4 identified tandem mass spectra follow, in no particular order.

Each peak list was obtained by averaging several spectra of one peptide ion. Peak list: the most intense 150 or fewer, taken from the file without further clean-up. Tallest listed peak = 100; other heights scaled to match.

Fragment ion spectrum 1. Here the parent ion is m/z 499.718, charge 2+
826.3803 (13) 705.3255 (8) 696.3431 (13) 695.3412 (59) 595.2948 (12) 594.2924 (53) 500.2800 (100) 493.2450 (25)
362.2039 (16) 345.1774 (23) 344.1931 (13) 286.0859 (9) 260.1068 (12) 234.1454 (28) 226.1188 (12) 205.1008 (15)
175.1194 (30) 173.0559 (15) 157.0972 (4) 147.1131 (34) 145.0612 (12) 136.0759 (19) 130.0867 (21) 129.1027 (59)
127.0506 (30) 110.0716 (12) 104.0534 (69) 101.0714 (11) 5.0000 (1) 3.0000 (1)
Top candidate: GDMTTMQSK
ID confidence: confident, 99%
Backbone bonds with an ion: 7 of 8
Peaks accounted for:
m/z 104.0534: immonium M
m/z 129.1027: y1-H2O
m/z 695.3412: y6
m/z 594.2924: y5
m/z 147.1131: y1
m/z 234.1454: y2
m/z 493.2450: y4
m/z 345.1774: y3-NH3
m/z 130.0867: y1-NH3
m/z 362.2039: y3
m/z 173.0559: b2
m/z 344.1931: y3-H2O
m/z 826.3803: y7
m/z 696.3431: y6 13C
m/z 260.1068: internal-MQ
m/z 595.2948: y5 13C
m/z 145.0612: a2
m/z 101.0714: immonium Q
m/z 286.0859: b3-H2O

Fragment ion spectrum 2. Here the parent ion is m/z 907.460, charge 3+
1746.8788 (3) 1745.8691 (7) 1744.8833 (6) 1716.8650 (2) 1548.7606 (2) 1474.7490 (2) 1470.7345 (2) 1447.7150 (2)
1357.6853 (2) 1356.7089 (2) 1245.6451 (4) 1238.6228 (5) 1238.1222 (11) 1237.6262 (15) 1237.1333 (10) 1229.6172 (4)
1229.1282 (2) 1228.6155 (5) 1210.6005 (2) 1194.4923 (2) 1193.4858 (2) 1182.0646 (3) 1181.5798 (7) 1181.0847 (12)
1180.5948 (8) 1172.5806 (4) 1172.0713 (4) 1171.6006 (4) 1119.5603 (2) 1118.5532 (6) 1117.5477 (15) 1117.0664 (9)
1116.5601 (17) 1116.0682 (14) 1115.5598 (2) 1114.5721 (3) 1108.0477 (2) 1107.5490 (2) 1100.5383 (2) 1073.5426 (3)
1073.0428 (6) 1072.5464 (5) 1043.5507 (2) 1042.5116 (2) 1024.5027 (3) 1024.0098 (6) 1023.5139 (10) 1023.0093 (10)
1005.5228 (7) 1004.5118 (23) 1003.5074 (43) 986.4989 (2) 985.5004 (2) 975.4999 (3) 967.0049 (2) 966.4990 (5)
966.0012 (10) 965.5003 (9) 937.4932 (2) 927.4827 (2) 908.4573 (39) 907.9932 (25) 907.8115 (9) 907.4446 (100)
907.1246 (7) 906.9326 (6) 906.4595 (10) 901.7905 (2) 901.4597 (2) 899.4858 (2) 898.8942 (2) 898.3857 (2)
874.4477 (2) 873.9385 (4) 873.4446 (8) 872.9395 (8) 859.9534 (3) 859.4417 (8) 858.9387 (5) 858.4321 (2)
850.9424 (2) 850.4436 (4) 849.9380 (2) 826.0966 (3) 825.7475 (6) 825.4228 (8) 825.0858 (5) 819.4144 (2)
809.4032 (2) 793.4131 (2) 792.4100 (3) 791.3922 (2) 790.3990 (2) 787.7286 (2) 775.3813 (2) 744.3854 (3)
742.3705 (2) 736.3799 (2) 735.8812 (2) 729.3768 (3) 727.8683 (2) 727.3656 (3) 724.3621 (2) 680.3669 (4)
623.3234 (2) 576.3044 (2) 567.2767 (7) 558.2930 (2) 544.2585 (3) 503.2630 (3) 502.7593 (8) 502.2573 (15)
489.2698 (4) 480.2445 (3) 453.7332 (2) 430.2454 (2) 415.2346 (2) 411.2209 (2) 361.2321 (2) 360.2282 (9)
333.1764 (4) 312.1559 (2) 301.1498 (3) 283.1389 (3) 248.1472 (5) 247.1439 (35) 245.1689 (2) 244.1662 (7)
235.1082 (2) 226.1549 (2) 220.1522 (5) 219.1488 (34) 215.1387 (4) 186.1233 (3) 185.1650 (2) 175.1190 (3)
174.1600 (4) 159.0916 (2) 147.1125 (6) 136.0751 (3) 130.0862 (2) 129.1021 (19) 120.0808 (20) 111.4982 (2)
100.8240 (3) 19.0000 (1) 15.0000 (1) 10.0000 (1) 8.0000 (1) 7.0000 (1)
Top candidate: FVLESVN(deam)GKPVTSDKN(deam)PPEISFGEK
ID confidence: confident, 99%
Backbone bonds with an ion: 16 of 24 | Protein: Heat shock protein HslJ (hslJ, P52644)
Peaks accounted for:
m/z 1003.5074: y9
m/z 247.1439: b2
m/z 219.1488: a2
m/z 1004.5118: y9 13C
m/z 120.0808: immonium F
m/z 129.1021: y1-H2O
m/z 502.2573: y9++
m/z 360.2282: b3
m/z 502.7593: y9++ 13C
m/z 859.4417: b16++
m/z 825.4228: y23+++
m/z 1005.5228: y9 13C2
m/z 567.2767: y5
m/z 147.1125: y1
m/z 825.7475: y23+++ 13C
m/z 1228.6155: y11-H2O
m/z 220.1522: a2 13C
m/z 248.1472: b2 13C
m/z 489.2698: b4
m/z 1172.0713: y22-H2O++
m/z 333.1764: y3
m/z 1172.5806: y22-H2O++ 13C
m/z 1229.6172: y11-H2O 13C
m/z 680.3669: y6
m/z 480.2445: y4
m/z 859.9534: b16++ 13C
m/z 301.1498: internal-N(deam)GK
m/z 186.1233: internal-GK
m/z 503.2630: y9++ 13C2
m/z 235.1082: internal-SF
m/z 1108.0477: y21-H2O++ 13C
m/z 130.0862: y1-NH3
m/z 901.7905: precursor-H2O+++ 13C
m/z 775.3813: y14++
m/z 361.2321: b3 13C
m/z 1107.5490: y21-H2O++
m/z 787.7286: y22+++
m/z 453.7332: y8++
m/z 558.2930: b5-H2O
m/z 985.5004: y9-H2O
m/z 576.3044: b5
m/z 790.3990: b7
m/z 901.4597: precursor-H2O+++
m/z 986.4989: y9-H2O 13C
m/z 809.4032: y7
m/z 791.3922: y7-H2O
m/z 1474.7490: b14
m/z 226.1549: internal-KP
m/z 858.4321: y24+++
m/z 1100.5383: y10-H2O

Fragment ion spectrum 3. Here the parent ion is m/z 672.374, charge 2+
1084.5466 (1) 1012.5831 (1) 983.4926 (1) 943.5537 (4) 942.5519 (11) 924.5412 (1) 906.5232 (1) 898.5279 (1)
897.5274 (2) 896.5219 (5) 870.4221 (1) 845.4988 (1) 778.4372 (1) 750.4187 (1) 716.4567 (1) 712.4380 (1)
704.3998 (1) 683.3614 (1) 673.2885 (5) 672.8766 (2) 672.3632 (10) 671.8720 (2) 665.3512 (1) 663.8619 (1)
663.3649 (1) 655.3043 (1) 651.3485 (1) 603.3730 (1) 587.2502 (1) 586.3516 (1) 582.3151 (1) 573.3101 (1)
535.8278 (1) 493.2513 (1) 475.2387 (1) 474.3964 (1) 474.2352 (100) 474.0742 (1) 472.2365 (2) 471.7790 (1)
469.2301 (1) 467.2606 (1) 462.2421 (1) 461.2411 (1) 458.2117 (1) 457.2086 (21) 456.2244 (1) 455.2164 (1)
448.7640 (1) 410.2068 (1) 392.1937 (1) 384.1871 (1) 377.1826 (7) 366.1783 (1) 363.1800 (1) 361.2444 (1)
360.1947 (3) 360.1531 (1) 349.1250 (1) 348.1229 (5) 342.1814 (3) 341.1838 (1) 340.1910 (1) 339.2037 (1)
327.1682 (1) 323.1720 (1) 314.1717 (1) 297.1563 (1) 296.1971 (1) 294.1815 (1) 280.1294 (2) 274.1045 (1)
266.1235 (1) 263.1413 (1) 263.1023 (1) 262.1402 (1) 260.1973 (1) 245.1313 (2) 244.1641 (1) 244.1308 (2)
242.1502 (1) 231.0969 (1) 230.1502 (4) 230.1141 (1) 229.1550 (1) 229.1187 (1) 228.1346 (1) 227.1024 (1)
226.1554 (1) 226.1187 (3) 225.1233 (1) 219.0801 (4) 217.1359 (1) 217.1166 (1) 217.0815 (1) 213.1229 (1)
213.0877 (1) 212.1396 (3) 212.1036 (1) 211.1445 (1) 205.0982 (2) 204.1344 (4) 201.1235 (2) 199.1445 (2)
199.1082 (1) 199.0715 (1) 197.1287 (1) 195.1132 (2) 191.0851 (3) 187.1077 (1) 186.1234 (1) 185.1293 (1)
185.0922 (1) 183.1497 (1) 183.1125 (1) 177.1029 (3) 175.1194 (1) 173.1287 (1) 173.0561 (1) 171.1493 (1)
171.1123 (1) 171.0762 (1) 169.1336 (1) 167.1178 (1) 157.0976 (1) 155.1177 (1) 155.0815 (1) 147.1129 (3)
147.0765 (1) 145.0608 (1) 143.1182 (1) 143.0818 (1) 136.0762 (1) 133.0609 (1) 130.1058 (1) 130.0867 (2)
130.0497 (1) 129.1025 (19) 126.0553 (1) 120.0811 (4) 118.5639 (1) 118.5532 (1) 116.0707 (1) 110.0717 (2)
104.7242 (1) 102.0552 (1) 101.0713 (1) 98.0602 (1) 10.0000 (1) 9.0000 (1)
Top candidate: GDTKPELELTLK
ID confidence: fairly confident, 90%
Backbone bonds with an ion: 10 of 11 | Protein: Small ribosomal subunit protein uS8 (rpsH, P0A7W7)
Peaks accounted for:
m/z 129.1025: y1-H2O
m/z 942.5519: y8
m/z 943.5537: y8 13C
m/z 147.1129: y1
m/z 130.0867: y1-NH3
m/z 471.7790: y8++
m/z 260.1973: y2
m/z 384.1871: b4-H2O
m/z 361.2444: y3
m/z 102.0552: immonium E
m/z 535.8278: y9++
m/z 130.1058: y1-H2O 13C
m/z 586.3516: y10++
m/z 663.3649: precursor-H2O++
m/z 173.0561: b2
m/z 716.4567: y6
m/z 924.5412: y8-H2O
m/z 274.1045: b3
m/z 870.4221: b8
m/z 603.3730: y5
m/z 1084.5466: b10
m/z 145.0608: a2
m/z 983.4926: b9
m/z 845.4988: y7
m/z 663.8619: precursor-H2O++ 13C

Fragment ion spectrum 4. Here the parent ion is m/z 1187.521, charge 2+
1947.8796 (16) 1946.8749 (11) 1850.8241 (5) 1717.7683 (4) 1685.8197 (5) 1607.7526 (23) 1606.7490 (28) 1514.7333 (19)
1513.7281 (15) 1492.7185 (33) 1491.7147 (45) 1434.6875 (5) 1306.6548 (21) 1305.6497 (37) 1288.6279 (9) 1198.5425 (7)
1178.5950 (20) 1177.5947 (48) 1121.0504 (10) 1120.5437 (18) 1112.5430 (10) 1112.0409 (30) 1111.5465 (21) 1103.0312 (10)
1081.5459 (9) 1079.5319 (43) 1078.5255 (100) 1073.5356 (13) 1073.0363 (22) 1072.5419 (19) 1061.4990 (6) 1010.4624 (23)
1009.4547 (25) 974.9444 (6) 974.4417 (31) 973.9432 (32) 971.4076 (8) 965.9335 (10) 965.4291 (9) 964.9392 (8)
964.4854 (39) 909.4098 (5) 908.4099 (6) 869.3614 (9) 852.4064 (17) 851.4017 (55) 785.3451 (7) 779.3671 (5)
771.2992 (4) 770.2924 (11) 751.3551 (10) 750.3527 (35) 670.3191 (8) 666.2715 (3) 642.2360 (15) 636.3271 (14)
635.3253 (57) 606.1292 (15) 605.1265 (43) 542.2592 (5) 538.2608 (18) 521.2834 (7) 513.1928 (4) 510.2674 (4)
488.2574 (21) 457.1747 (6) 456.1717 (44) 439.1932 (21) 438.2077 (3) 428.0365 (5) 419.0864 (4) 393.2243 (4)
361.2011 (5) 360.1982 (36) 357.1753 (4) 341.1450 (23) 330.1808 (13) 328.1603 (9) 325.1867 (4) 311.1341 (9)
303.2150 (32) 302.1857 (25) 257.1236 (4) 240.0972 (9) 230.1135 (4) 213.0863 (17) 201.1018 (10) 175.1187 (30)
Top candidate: FS(ph)LPDQDGEQVNLTDFQGQR
ID confidence: confident, 99%
Backbone bonds with an ion: 14 of 19 | Protein: Peroxiredoxin Bcp (bcp, P0AE52)
Peaks accounted for:
m/z 1078.5255: y9
m/z 635.3253: y5
m/z 851.4017: y7
m/z 1177.5947: y10
m/z 1491.7147: y13
m/z 456.1717: internal-PDQD
m/z 1079.5319: y9 13C
m/z 964.4854: y8
m/z 1305.6497: y11
m/z 360.1982: y3
m/z 750.3527: y6
m/z 1492.7185: y13 13C
m/z 973.9432: y17++
m/z 974.4417: y17++ 13C
m/z 175.1187: y1
m/z 1606.7490: y14
m/z 1607.7526: y14 13C
m/z 341.1450: internal-PDQ
m/z 1306.6548: y11 13C
m/z 488.2574: y4
m/z 1178.5950: y10 13C
m/z 852.4064: y7 13C
m/z 213.0863: internal-PD
m/z 1947.8796: y17 13C
m/z 642.2360: internal-PDQDGE
m/z 636.3271: y5 13C
m/z 330.1808: b3-H3PO4
m/z 1946.8749: y17
m/z 965.9335: y17-NH3++ 13C
m/z 751.3551: y6 13C
m/z 1288.6279: y11-NH3
m/z 965.4291: y17-NH3++
m/z 964.9392: y17-H2O++
m/z 971.4076: b9-H3PO4
m/z 670.3191: b6-H3PO4
m/z 1198.5425: b11-H3PO4
m/z 785.3451: b7-H3PO4
m/z 974.9444: y17++ 13C2
m/z 457.1747: internal-PDQD 13C
m/z 1061.4990: y9-NH3
m/z 1434.6875: y12
m/z 542.2592: b5-H3PO4
m/z 361.2011: y3 13C
m/z 1717.7683: y15-NH3
m/z 513.1928: internal-PDQDG
m/z 357.1753: internal-EQV

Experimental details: The sample originates from Escherichia coli. Peptides were fragmented with HCD.